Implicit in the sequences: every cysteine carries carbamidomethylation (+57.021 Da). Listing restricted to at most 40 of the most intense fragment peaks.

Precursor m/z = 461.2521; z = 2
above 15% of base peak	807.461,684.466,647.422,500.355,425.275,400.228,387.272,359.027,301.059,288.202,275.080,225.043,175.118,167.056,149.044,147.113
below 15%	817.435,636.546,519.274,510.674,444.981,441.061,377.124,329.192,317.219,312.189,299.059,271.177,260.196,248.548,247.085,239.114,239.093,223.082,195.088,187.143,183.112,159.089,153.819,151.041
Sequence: NCFLVLR [99%]
Chemical formula: C41H68N12O10S
Calculated monoisotopic mass: 920.4902 Da
Error: -0.6 ppm
Share of listed intensity explained: 45%
Protein match: Aspartate--tRNA ligase, cytoplasmic (dars-1, Q03577)
Protein's organism: Caenorhabditis elegans
Measured neutral mass: 920.490 Da
Residues whose order the peaks leave open: N1-C2
Annotated peaks: y1 at 175.118; y2 at 288.202; y3 at 387.272; y4 at 500.355; y5 at 647.422; b2 at 275.080; y2-NH3 at 271.177; a2 at 247.085

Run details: The sample derives from Caenorhabditis elegans. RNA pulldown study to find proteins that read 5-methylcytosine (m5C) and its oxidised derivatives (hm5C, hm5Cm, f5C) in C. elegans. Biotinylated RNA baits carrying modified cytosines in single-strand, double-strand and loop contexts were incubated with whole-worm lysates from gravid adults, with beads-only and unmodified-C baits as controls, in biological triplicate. Recorded for this sample: material: whole worm lysate, RNA bait pulldown; time: gravid adult; medium: NGM plates with E. coli HB101. Digestion: trypsin. The peptides were measured on Q Exactive. Fragment m/z values are singly charged equivalents where a charge could be assigned, and as recorded otherwise.